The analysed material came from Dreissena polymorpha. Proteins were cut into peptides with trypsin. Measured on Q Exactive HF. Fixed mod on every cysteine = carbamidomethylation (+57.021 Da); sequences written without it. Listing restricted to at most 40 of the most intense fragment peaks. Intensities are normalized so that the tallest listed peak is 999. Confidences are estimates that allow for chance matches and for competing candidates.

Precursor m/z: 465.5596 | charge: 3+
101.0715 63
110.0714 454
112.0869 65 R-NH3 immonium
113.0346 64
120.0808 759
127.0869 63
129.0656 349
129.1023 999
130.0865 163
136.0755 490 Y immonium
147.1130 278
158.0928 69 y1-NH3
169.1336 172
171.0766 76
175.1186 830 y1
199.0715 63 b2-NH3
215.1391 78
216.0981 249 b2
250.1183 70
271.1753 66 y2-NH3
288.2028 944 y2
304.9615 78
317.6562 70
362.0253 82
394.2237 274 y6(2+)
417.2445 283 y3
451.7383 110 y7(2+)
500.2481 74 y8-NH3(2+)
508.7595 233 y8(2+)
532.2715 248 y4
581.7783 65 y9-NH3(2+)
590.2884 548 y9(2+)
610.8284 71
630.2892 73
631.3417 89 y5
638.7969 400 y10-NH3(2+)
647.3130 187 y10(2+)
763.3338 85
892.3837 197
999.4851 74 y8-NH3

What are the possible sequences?
TNYNDRVDEIR
Estimated probability: 99%
Alternatives: n/a

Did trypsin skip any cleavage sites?
1, C-terminal to R6.

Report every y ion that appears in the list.
y1, y2, y3, y4, y5, y6, y7, y8, y9 and y10.